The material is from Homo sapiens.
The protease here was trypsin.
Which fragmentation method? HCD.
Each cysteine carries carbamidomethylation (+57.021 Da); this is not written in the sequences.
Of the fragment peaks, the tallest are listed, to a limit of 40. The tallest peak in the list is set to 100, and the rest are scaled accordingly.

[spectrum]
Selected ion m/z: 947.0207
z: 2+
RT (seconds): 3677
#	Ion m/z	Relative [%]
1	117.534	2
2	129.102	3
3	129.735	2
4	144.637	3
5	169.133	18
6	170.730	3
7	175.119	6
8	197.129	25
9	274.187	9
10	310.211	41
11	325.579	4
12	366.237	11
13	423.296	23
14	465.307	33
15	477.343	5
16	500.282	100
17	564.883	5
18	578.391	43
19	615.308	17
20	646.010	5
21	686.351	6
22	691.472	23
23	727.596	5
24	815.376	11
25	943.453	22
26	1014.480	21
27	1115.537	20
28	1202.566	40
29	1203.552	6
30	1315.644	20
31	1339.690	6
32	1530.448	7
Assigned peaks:
- int. PV-CO, 169.133
- y1, 175.119
- int. PV, 197.129
- y2, 274.187
- int. LPV, 310.211
- b3, 366.237
- int. LPVL, 423.296
- b4, 465.307
- y4, 500.282
- b5, 578.391
- y5, 615.308
- y6, 686.351
- b6, 691.472
- y8, 943.453
- y9, 1014.480
- y10, 1115.537
- y11, 1202.566
- y12, 1315.644
First choice: (+42.01)-LLPVLLSTAQEADPEVR - firm, 99%
Modifications: acetylation on the N-terminus
Precursor error: +0.7 ppm
Matched intensity: 88%
Source protein: Importin-4 (IPO4, Q8TEX9)
Measured neutral mass: 1892.027 Da